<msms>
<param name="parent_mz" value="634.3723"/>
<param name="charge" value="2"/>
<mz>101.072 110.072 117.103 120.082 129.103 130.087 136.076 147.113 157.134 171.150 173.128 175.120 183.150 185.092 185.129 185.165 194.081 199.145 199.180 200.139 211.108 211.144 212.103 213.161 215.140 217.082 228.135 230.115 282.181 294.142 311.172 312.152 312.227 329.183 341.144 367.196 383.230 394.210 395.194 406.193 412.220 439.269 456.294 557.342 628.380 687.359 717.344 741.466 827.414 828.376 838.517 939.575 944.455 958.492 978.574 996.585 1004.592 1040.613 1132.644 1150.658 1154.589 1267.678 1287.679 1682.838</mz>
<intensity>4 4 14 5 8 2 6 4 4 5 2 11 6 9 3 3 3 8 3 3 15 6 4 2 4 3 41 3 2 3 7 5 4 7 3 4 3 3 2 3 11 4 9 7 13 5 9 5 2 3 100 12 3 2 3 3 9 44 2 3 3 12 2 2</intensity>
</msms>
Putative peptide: VQTTPLATPALR - firm, 99%
Modified residues: none | Monoisotopic mass: 1266.7296 Da | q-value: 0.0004 | Organism: Sordaria macrospora
Fragment ions:
- 175.120: y1
- 456.294: y4
- 557.342: y5
- 628.380: y6
- 741.466: y7
- 838.517: y8
- 1040.613: y10
- 228.135: b2
- 329.183: b3
- 439.269: y4-NH3
- 1150.658: y11-H2O
- 211.108: b2-NH3
- 311.172: b3-H2O
- 412.220: b4-H2O
- 200.139: a2
- 157.134: LA-CO internal
- 183.150: PL-CO internal
- 185.129: LA internal
- 211.144: PL internal
- 212.103: QT-H2O internal
- 230.115: QT internal
- 282.181: PLA internal
- 383.230: TPLA internal
- 101.072: immonium Q

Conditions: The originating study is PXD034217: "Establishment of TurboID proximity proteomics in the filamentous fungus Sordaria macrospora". Derived from Sordaria macrospora. Sample conditions: material: mycelium; medium: Sordaria Westergaard's medium with 50 nM biotin and 40 mg/L arginine; time: 4 days growth; treatment: biotin boost 10 µM, 30 min; extract: biotin affinity purification (Strep-Tactin). Enzyme used for proteolysis: trypsin. Measured on Q Exactive HF. Fragment peaks have been charge-reduced to 1+ wherever their charge could be determined.